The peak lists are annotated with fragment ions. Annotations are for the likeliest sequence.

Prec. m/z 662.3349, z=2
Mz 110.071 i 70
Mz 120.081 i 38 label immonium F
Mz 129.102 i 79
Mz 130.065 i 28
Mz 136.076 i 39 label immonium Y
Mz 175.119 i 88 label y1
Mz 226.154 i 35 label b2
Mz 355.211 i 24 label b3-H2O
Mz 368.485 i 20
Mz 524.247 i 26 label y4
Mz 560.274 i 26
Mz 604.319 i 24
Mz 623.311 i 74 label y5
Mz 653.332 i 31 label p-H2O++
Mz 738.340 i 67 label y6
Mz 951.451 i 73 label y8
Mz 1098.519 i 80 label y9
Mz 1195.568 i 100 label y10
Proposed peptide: KPFNVDVGYER
Confidence in the match: 90%
Modifications: none; Elemental formula: C60H90N16O18; Explained intensity: 73%; Bonds covered: 7 of 10; From protein: Actin-related protein 3 (arx-1, Q9N4I0); Observed mass: 1322.655 Da; Stretches of unproven order: N4-V5, G8-E10

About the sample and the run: The sample is from Caenorhabditis elegans. Conditions of this sample: material: whole animals, neuronal proteins labelled by TurboID; genotype: pan-neuronal pkc-1(A160E) gain of function; pan-neuronal TurboID; time: young adult; extract: streptavidin-enriched proteins, total peptides. Protein digestion was performed with trypsin. How were the spectra acquired? On Q Exactive HF, using HCD.